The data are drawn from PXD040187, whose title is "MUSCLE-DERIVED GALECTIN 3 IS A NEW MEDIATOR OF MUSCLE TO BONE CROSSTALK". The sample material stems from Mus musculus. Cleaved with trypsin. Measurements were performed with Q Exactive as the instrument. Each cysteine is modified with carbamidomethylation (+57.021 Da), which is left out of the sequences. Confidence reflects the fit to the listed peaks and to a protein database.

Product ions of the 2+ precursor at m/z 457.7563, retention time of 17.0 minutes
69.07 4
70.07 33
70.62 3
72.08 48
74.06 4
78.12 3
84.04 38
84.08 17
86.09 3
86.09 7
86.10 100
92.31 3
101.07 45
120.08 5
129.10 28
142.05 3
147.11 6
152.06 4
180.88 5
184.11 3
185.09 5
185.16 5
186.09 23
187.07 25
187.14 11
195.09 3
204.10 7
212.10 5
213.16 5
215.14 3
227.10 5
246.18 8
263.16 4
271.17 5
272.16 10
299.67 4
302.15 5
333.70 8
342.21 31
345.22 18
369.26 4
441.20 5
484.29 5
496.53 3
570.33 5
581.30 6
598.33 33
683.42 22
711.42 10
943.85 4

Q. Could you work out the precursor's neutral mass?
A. Evaluating 2 × (m/z − 1.00728) gives 913.498 Da.

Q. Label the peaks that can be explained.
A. 204.10 [y2] | 213.16 [b2] | 369.26 [b3] | 484.29 [b4] | 598.33 [b5] | 299.67 [b5++] | 711.42 [b6] | 186.09 [y2-H2O] | 187.07 [y2-NH3] | 581.30 [b5-NH3] | 185.16 [a2] | 570.33 [a5] | 683.42 [a6] | 72.08 [Imm-V] | 84.04 [Imm-Q-NH3] | 86.10 [Imm-L/I] | 101.07 [Imm-Q]

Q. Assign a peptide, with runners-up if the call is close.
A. VLRDNIQG
Estimated confidence: very strong

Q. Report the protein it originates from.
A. Histone H4 (H4c1, P62806), residues 22 to 29.

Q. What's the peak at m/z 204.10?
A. The peak at m/z 204.10 belongs to y2, i.e. the last 2 residues (QG), charge 1+.

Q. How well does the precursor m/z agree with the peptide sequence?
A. The calculated m/z is 457.7563, so the error is -0.1 ppm.